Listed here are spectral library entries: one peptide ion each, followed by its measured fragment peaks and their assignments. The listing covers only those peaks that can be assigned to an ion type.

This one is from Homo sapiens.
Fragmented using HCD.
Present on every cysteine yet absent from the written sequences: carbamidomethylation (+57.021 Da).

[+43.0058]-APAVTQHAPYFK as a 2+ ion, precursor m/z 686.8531
mz = 629.831; abundance = 100.0; ann = y11++
mz = 991.497; abundance = 22.6; ann = y8+
mz = 554.296; abundance = 21.4; ann = y4+
mz = 283.139; abundance = 15.3; ann = b3+
mz = 169.097; abundance = 15.2; ann = int. PA
mz = 294.180; abundance = 11.7; ann = y2+
mz = 147.112; abundance = 10.8; ann = y1+
mz = 762.390; abundance = 10.0; ann = y6+
mz = 678.337; abundance = 10.0; ann = p-NH3++
mz = 545.786; abundance = 9.5; ann = y9++
mz = 625.333; abundance = 9.2; ann = y5+
mz = 212.102; abundance = 8.3; ann = b2+
mz = 268.165; abundance = 8.3; ann = int. PAV
mz = 120.081; abundance = 8.3; ann = immonium F
mz = 129.102; abundance = 8.1; ann = y1-H2O+
mz = 1090.566; abundance = 7.7; ann = y9+
mz = 1161.602; abundance = 6.5; ann = y10+
mz = 141.102; abundance = 5.3; ann = int. PA-CO
mz = 890.448; abundance = 5.3; ann = y7+
mz = 130.086; abundance = 4.5; ann = y1-NH3+
mz = 101.071; abundance = 4.0; ann = immonium Q
mz = 581.806; abundance = 3.9; ann = y10++ M+1
mz = 496.251; abundance = 3.7; ann = y8++
mz = 581.305; abundance = 3.6; ann = y10++
mz = 382.208; abundance = 3.6; ann = b4+
mz = 819.405; abundance = 3.1; ann = b8+
mz = 369.212; abundance = 2.5; ann = int. PAVT
Confidence in the match: 99%